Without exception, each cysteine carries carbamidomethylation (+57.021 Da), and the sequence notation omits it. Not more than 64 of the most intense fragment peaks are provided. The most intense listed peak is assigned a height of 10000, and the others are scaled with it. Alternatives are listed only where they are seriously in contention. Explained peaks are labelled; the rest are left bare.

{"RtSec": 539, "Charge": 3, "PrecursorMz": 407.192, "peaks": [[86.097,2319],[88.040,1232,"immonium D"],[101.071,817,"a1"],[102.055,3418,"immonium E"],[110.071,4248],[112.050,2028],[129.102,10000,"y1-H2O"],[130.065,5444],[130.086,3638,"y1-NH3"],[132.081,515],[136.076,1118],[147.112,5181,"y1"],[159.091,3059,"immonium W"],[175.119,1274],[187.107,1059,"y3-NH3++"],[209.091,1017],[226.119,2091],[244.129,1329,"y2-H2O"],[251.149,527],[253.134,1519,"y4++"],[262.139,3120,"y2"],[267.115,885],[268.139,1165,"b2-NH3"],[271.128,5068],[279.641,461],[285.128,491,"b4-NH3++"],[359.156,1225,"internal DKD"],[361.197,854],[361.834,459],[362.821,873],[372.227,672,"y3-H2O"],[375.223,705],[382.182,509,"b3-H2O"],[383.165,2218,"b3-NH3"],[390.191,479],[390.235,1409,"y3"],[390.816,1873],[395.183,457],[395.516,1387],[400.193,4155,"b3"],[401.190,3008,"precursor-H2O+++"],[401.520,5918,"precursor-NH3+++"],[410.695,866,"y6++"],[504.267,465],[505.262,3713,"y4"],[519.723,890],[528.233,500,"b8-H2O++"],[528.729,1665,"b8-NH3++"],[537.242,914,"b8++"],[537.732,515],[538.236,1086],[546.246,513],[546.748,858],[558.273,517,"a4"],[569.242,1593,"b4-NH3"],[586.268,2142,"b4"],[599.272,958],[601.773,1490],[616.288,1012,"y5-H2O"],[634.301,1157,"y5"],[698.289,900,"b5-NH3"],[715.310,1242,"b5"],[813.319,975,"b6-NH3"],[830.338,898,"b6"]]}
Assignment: QRDWEDKDK
Posterior probability: 0.90
Chemical formula: C51H78N16O19
Calculated monoisotopic mass: 1218.5629 Da
Matched intensity: 64%
From protein: Zinc finger CCCH domain-containing protein 13 (ZC3H13, Q5T200)
Residues: 787-795

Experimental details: Species of origin: Homo sapiens. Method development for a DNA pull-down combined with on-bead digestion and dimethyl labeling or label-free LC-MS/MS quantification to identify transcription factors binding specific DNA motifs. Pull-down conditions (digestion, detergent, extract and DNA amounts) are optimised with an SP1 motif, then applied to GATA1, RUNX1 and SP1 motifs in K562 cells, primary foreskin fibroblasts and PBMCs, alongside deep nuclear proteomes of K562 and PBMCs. Experimental condition: strain: K562; treatment: none (nuclear proteome); extract: nuclear extract, FASP digest; method: label-free, SAX fractionation; fraction: SAX pH 8. Digestion enzyme: trypsin. The experiment used HCD for fragmentation.